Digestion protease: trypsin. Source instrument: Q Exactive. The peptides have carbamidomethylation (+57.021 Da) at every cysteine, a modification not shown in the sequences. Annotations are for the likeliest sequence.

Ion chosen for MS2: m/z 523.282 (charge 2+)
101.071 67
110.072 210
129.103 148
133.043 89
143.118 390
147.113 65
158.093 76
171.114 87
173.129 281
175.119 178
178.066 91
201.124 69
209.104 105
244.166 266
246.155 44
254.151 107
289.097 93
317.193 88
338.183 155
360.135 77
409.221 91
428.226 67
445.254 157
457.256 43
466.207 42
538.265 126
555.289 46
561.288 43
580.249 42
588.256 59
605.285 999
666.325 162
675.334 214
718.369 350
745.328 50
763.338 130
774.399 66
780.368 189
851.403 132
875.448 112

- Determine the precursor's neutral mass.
  Applying (m/z − 1.00728) × 2 yields 1044.549 Da.

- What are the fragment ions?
  147.113: y1 +K | 244.166: y2 +P | 561.288: y5 +STE | 675.334: y6 +N | 774.399: y7 +V | 875.448: y8 +T | 171.114: b2 +GI | 129.103: y1-H2O | 254.151: b3-H2O | 143.118: a2

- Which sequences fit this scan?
  GITVNSTEPK - very high, 99%
Probably mixed in: TVHAEQNAICQAAR, charge 3, m/z 523.59; its peaks: 175.119: y1 | 201.124: b2 | 246.155: y2 | 317.193: y3 | 338.183: b3 | 409.221: b4 | 445.254: y4 | 538.265: b5 | 605.285: y5 | 666.325: b6 | 718.369: y6 | 780.368: b7 | 851.403: b8